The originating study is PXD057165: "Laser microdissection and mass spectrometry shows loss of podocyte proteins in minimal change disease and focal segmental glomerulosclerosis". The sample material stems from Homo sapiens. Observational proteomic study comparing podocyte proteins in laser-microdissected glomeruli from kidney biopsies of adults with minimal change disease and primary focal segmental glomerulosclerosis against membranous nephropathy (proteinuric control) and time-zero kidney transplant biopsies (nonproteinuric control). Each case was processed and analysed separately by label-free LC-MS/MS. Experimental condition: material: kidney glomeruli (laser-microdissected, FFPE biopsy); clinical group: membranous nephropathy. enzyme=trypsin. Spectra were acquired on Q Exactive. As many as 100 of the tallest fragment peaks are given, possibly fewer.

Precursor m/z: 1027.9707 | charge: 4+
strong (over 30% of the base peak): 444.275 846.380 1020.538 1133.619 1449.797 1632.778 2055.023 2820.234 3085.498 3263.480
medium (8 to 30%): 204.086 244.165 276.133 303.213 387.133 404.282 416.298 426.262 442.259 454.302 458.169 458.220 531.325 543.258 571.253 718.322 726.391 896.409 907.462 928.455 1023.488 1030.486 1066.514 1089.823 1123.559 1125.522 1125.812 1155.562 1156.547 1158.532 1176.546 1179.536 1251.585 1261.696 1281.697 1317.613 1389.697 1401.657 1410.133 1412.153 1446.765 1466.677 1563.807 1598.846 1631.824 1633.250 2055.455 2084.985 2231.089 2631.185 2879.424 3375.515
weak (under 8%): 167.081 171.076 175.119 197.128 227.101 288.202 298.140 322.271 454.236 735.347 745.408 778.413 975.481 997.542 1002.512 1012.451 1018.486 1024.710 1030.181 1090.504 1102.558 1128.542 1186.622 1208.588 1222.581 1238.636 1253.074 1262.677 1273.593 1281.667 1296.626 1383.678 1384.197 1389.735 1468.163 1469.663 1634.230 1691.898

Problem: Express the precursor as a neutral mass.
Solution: The calculation (m/z − 1.00728) × 4 returns 4107.854 Da.

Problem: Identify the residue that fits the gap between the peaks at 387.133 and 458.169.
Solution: Between the peaks lies a gap of 71.036, matching alanine (A), for which the residue mass is 71.037.

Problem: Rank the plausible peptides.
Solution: C[Carbamidomethyl]PEALFQPSFLGMESC[Carbamidomethyl]GIHETTFNSIMKC[Trioxidation]DVDIRK
Certainty: good, 90%

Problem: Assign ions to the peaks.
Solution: 3263.480 y28+, 846.380 b7+, 571.253 b5+, 416.298 y3+, 2631.185 y22+, 718.322 b6+, 387.133 b3+, 531.325 y4+, 1251.585 y21++, 458.169 b4+, 1410.133 y24++, 1466.677 y25++, 896.409 y7+, 1030.486 b9+, 303.213 y2+, 2084.985 y17+, 543.258 a5+, 1155.562 y9+, 735.347 y12++, 745.408 y6+, 1273.593 b11-NH3+, 1012.451 b9-H2O+, 298.140 internal PEA

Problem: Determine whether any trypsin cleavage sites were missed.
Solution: 2 altogether: after K28 and R34.

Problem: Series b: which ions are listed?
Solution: b3, b4, b5, b6, b7 and b9.

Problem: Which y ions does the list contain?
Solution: y2, y3, y4, y6, y7, y9, y12, y17, y21, y22, y24, y25 and y28.